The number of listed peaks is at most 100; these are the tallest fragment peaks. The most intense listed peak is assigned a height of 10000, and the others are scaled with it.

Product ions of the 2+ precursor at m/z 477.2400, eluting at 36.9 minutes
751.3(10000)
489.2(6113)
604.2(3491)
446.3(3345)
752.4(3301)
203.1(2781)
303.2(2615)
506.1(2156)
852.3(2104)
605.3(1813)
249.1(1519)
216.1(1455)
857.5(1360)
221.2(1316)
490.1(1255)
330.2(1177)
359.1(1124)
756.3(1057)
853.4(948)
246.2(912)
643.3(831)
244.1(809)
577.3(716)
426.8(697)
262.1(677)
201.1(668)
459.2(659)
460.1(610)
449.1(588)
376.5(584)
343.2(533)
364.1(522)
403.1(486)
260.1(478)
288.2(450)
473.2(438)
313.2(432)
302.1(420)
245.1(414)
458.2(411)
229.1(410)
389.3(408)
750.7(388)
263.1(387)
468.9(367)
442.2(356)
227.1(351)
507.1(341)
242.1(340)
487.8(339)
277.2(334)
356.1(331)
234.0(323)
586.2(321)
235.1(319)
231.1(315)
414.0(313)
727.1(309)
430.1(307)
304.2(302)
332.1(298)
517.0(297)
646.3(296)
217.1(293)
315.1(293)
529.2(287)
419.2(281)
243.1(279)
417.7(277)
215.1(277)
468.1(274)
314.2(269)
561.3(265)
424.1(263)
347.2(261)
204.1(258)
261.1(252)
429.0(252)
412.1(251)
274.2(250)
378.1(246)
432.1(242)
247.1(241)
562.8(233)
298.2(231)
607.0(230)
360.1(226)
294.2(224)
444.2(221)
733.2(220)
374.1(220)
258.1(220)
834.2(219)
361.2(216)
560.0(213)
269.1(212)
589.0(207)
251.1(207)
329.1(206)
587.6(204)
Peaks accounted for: 203.1 [b2], 229.1 [y2-NH3], 246.2 [y2], 303.2 [y3], 332.1 [b3-H2O], 489.2 [y4], 490.1 [y4 M+1], 604.2 [y5], 605.3 [y5 M+1], 751.3 [y6], 752.4 [y6 M+1], 852.3 [y7], 853.4 [y7 M+1]
Sequences that fit: {"TTFDWGVK": "99%"}
PTMs: none
Monoisotopic mass: 952.4654 Da
Matched intensity: 46%
Backbone bonds with an ion: 6 of 7
From protein: Methionine--tRNA ligase (metG, P37465)
Position in protein: 221-228
Protein's organism: Bacillus subtilis

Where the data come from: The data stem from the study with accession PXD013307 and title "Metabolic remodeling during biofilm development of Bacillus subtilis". Sample source (organism): Bacillus subtilis subsp. subtilis NCIB 3610 = ATCC 6051 = DSM 10. Sample conditions: strain: NCIB 3610; material: pellicle biofilm cells; time: 28 h. The peptides result from digestion with trypsin. Method used for fragmentation: HCD. Fragment tolerance: 0.5 m/z.